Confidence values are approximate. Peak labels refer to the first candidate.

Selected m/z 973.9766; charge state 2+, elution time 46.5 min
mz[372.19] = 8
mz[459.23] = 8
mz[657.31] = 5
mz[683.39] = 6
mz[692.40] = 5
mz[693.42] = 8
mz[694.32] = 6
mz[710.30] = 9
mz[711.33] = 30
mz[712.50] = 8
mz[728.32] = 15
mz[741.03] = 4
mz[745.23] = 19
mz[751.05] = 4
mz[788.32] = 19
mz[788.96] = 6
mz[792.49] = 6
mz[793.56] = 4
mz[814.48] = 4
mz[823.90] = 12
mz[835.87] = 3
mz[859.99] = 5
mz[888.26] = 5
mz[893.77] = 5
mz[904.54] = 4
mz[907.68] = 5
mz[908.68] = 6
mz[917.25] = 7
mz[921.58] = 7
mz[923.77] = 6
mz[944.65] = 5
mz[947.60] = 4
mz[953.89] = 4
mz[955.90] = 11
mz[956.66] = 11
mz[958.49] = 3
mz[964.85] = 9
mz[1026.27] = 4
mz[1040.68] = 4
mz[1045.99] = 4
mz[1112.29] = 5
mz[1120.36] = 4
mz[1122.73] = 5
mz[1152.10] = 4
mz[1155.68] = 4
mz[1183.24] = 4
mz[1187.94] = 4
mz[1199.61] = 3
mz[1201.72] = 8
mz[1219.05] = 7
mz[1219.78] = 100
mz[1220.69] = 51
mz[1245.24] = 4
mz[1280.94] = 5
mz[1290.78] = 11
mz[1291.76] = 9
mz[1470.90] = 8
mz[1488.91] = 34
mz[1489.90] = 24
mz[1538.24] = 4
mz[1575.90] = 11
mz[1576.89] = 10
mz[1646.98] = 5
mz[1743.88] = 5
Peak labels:
792.49,y8
907.68,y9 +N[Deamidated]
1122.73,y12 +GTG
1219.78,y13 +P
1290.78,y14 +A
1488.91,y16 +PT
745.23,y16²⁺
1575.90,y17 +S
788.32,y17²⁺
1646.98,y18 +A
823.90,y18²⁺
917.25,y19²⁺ +W
372.19,b3 +NWA
459.23,b4 +S
657.31,b6 +PT
728.32,b7 +A
1040.68,b11
1155.68,b12 +N[Deamidated]
1743.88,b18
947.60,y10-NH3
1201.72,y13-H2O
1470.90,y16-H2O
710.30,b7-H2O
711.33,b7-NH3
712.50,b7-NH3 13C
793.56,y8 13C
1220.69,y13 13C
1291.76,y14 13C
1489.90,y16 13C
1576.89,y17 13C
Assignment: NWASPTAPGTGN[Deamidated]SITSVTGK, fairly high, 95%
Modified residues: deamidation on N12 | Molecular formula: C83H131N23O31 | Calculated monoisotopic mass: 1945.9381 Da | Share of listed intensity explained: 72% | Backbone bonds with an ion: 10 of 19 | Precursor neutral mass: 1945.939 Da

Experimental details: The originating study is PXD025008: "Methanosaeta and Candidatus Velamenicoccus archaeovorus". Experimental condition: run type: fraction series; organism: Methanosaeta and Candidatus Velamenicoccus archaeovorus (enrichment culture); material: cells; medium: methanogenic medium with limonene as carbon source; fraction: gel slice 01. Protease for the digest: trypsin. Which instrument and fragmentation? LTQ Orbitrap Velos and CID. Fragments were measured at unit resolution, so match them within 0.5 m/z.